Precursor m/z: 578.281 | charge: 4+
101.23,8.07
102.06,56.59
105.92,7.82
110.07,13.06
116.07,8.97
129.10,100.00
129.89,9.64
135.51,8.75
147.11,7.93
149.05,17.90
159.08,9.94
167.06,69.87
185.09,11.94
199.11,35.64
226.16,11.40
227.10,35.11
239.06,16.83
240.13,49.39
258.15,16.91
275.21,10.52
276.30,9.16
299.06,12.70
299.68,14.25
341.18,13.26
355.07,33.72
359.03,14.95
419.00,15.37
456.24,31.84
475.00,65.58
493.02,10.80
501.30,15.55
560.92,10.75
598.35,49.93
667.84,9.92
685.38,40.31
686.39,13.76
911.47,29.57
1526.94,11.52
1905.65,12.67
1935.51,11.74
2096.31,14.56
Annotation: {"147.11": "y1 +K", "275.21": "y2 +K", "501.30": "y4 +PE", "598.35": "y5 +P", "299.68": "y5^2", "685.38": "y6 +S", "911.47": "y8 +PE", "258.15": "b2 +EK", "456.24": "b4 +TP", "129.10": "y1-H2O", "240.13": "b2-H2O", "341.18": "b3-H2O", "102.06": "a1"}
Best hit: EKTPSPKEEDEEPESPPEKK
P(correct): 0.90
Formula: C98H156N24O40
Calculated monoisotopic mass: 2309.0911 Da
Intensity explained: 46%
Protein: Nuclear ubiquitous casein and cyclin-dependent kinase substrate 1 (NUCKS1, Q9H1E3)
Protein positions: 200-219
Species: Homo sapiens
Order taken from the database: E1-K2, T3-P4, S5-E12, P13-E14, P17-E18

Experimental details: Species of origin: Homo sapiens. Sample details: run type: fraction series; material: post-mortem brain tissue; clinical group: dementia; fraction: ERLIC fraction 12. Protease for the digest: trypsin. Fragmentation | HCD.